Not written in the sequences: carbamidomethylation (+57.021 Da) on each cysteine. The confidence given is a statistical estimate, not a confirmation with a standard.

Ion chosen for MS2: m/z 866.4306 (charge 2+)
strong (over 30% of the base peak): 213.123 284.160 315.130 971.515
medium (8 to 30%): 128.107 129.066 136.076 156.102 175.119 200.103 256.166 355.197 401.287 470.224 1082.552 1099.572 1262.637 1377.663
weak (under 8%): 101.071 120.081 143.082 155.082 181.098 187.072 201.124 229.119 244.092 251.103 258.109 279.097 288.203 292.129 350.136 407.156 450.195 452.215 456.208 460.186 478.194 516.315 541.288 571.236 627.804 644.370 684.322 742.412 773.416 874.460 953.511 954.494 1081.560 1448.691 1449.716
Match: (+42.01)-IGAADYQPTEQDILR (confidence 99%)
Mods: acetylation on the N-terminus
Formula: C75H118N20O27
Monoisotopic mass: 1730.8475 Da
Source protein: Guanine nucleotide-binding protein G(o) subunit alpha (GNAO1, P09471)
Position in protein: 163-177
Measured neutral mass: 1730.847 Da
Order not shown by the fragments: none
Assignments: immonium Q = 101.071, a1 = 128.107, int GA = 129.066, immonium Y = 136.076, int AA = 143.082, b1 = 156.102, y1 = 175.119, int AD = 187.072, int GAA = 200.103, int DI-CO = 201.124, b2 = 213.123, int DI = 229.119, int QD = 244.092, int DY-CO = 251.103, a3 = 256.166, int EQ = 258.109, int DY = 279.097, b3 = 284.160, y2 = 288.203, int YQ = 292.129, int GAAD = 315.130, int ADY = 350.136, b4 = 355.197, y3 = 401.287, int DYQ = 407.156, b5-H2O = 452.215, int QPTE = 456.208, b5 = 470.224, int ADYQ = 478.194, y4 = 516.315, y9-H2O++ = 541.288, int PTEQD = 571.236, y5 = 644.370, int PTEQDI = 684.322, y6 = 773.416, y7 = 874.460, y8-H2O = 953.511, y8-NH3 = 954.494, y8 = 971.515, y9-H2O = 1081.560, y9-NH3 = 1082.552, y9 = 1099.572, y10 = 1262.637, y11 = 1377.663, y12 = 1448.691

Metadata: Biological source: Homo sapiens. Conditions of this sample: run type: fraction series; material: post-mortem brain tissue; clinical group: dementia; fraction: ERLIC fraction 14. Digestion was done with trypsin. Frag. method: HCD.